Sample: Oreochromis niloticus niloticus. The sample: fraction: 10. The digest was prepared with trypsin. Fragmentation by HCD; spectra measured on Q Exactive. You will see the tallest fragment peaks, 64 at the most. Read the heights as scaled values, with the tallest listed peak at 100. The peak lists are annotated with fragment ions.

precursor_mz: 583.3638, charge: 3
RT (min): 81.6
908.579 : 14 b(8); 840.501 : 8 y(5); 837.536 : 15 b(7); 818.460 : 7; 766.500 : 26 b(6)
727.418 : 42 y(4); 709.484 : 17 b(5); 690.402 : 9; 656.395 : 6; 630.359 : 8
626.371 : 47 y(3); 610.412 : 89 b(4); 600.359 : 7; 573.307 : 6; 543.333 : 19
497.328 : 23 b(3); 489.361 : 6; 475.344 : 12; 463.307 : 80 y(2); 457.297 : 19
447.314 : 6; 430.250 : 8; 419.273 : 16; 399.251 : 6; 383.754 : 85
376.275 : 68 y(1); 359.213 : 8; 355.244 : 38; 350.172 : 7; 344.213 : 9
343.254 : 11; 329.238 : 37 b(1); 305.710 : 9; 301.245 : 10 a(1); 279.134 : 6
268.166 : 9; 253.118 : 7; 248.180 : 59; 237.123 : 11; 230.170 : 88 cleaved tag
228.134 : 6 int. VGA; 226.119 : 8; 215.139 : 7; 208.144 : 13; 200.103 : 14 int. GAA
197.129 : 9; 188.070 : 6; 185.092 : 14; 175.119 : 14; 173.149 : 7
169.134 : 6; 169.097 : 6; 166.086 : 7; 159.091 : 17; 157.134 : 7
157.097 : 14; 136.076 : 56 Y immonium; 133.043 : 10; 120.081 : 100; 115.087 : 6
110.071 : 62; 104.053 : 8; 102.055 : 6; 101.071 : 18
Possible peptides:
* [+229.1629]-VPALVGAALTYSK[+229.1629] (0.99)
Error: +2.6 ppm
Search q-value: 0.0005
Organism: Oreochromis niloticus